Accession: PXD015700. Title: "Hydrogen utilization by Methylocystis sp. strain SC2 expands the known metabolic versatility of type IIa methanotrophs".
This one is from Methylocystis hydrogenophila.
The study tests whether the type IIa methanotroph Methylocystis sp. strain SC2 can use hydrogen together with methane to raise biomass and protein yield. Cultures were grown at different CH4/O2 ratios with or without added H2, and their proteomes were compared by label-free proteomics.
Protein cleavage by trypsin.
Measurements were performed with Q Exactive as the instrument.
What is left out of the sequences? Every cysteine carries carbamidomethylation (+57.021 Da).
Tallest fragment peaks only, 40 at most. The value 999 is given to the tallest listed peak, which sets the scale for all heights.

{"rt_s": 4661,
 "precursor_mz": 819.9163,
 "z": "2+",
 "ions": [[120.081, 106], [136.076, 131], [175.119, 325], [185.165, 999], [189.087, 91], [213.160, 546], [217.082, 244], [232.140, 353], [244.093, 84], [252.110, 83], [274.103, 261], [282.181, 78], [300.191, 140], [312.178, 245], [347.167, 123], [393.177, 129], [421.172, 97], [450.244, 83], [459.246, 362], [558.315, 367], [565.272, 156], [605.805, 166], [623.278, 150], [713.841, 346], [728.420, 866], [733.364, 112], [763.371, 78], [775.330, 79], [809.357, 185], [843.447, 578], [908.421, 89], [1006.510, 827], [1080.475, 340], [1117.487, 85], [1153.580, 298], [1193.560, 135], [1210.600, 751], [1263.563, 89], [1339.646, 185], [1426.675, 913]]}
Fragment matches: 120.081 -> F immonium, 136.076 -> Y immonium, 175.119 -> y1, 185.165 -> a2, 189.087 -> SE-28 internal, 213.160 -> b2, 217.082 -> SE internal, 274.103 -> SEG internal, 282.181 -> b3-18, 300.191 -> b3, 312.178 -> y2, 421.172 -> SEGF internal, 459.246 -> y3, 558.315 -> y4, 605.805 -> y10^2, 713.841 -> y12^2, 728.420 -> y6, 763.371 -> y13^2, 843.447 -> y7, 1006.510 -> y8, 1153.580 -> y9, 1210.600 -> y10, 1339.646 -> y11, 1426.675 -> y12
Proposed sequence: LVSEGFYDGIVFHR
Probability: 99%
Mods: none | Chemical formula: C77H111N19O21 | Precursor mass error: -1.3 ppm | Matched intensity: 80% | Backbone bonds with an ion: 12 of 13 | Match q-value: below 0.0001 | Stretches of unproven order: G9-I10